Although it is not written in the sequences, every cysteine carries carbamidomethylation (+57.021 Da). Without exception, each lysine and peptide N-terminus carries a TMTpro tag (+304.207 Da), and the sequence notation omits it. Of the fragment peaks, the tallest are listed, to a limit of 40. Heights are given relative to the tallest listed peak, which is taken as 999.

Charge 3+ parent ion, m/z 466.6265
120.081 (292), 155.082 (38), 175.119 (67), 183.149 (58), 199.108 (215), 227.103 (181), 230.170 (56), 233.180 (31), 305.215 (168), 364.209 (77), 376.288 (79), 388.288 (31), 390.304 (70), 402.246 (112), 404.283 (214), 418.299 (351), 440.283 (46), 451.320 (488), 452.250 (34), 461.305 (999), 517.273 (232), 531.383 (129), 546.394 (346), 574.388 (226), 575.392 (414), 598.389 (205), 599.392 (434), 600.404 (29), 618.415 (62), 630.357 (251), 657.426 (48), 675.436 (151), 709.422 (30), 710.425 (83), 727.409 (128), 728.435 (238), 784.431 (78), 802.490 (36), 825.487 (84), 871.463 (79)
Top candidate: VGIPEFK
Certainty: near certain, 99%
Mods: only the fixed ones; Formula: C54[13C]14H110N10[15N]4O16; Monoisotopic mass: 1396.8575 Da; Error: +0.1 ppm; Explained intensity: 50%; Bond coverage: 5 of 6
Fragment assignments:
451.320	y1
598.389	y2
404.283	b1
461.305	b2
574.388	b3
709.422	y3-H2O
376.288	a1
546.394	a3
199.108	internal PE-CO
227.103	internal PE
120.081	imm F
305.215	tag ion

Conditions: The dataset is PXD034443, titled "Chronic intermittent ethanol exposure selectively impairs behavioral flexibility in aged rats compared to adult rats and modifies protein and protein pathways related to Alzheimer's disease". Biological source: Rattus norvegicus. Sample conditions: material: hippocampus; time: young adult (8 weeks old at start); tmt mix: ethanol gavage and water gavage rats; fraction: 11. The proteins were cleaved with trypsin. What were the spectra measured on? Q Exactive HF.